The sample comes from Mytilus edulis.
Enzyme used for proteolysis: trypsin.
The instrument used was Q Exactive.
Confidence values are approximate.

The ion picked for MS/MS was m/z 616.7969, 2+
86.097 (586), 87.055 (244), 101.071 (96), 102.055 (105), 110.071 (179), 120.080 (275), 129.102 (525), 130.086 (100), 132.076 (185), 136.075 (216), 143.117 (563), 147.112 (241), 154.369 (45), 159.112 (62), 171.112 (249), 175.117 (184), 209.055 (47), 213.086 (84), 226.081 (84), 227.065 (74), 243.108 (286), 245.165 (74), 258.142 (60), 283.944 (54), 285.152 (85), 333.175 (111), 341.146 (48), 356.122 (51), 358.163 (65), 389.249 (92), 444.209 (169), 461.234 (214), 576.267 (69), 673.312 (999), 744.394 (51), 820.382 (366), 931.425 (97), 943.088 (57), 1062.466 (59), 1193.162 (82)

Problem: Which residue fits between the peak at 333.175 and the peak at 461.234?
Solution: It works out to 128.059, which fits glutamine (Q) (residue mass 128.059).

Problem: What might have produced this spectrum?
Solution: GINQFPDQGEK
Confidence in the match: 99%
Next best: nothing close

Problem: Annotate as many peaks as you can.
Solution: 673.312 is y6+; 86.097 is imm. L/I; 143.117 is a2+; 129.102 is y1-H2O+; 820.382 is y7+; 243.108 is internal NQ; 120.080 is imm. F; 171.112 is b2+; 87.055 is imm. N; 147.112 is y1+; 461.234 is y4+; 444.209 is y4-NH3+; 333.175 is y3+; 102.055 is imm. E; 130.086 is y1-NH3+; 101.071 is imm. Q; 285.152 is b3+; 213.086 is internal PD; 258.142 is y2-H2O+; 341.146 is internal PDQ

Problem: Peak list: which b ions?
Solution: b2 and b3.

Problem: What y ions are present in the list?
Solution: y1, y3, y4, y6 and y7.

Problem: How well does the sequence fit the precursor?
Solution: Error in ppm: -3.3 (calculated m/z 616.7989).